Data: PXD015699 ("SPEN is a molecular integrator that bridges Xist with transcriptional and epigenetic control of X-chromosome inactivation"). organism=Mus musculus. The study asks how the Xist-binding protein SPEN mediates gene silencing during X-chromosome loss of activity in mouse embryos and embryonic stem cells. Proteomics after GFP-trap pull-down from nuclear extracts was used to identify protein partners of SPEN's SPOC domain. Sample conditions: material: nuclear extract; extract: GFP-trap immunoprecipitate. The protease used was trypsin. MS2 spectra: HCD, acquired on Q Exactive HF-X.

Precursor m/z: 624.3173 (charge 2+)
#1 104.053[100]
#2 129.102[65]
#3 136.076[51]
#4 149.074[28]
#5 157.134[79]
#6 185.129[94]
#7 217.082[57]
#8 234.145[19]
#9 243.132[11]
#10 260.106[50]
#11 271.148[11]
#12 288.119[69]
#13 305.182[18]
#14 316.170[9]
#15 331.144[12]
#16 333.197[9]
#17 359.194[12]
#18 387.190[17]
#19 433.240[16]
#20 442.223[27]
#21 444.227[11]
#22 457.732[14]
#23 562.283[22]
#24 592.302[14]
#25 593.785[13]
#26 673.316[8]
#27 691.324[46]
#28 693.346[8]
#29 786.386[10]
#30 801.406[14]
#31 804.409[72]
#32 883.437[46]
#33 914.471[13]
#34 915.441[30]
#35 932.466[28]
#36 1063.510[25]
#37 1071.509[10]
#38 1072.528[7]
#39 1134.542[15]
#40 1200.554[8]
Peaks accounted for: y2 +SK (234.145), y3 +A (305.182), y4 +Q (433.240), y5 +E (562.283), y6 +E (691.324), y7 +L (804.409), y8 +Q (932.466), y9 +M (1063.510), y10 +A (1134.542), b2 +LA (185.129), b3 +M (316.170), b4 +Q (444.227), y1-H2O (129.102), y6-H2O (673.316), y8-NH3 (915.441), y8-H2O++ (457.732), a2 (157.134), internal LE (243.132), internal MQ (260.106), internal AMQ (331.144), immonium M (104.053)
Proposed peptide: LAMQLEEQASK (99%)
Modified residues: none
Molecular formula: C52H90N14O19S
Calculated mass: 1246.6227 Da
Intensity explained: 64%
Source protein: Kinesin-like protein KIF2C (Kif2c, Q922S8)
Residues: 702-712
Organism: Mus musculus
Measured neutral mass: 1246.620 Da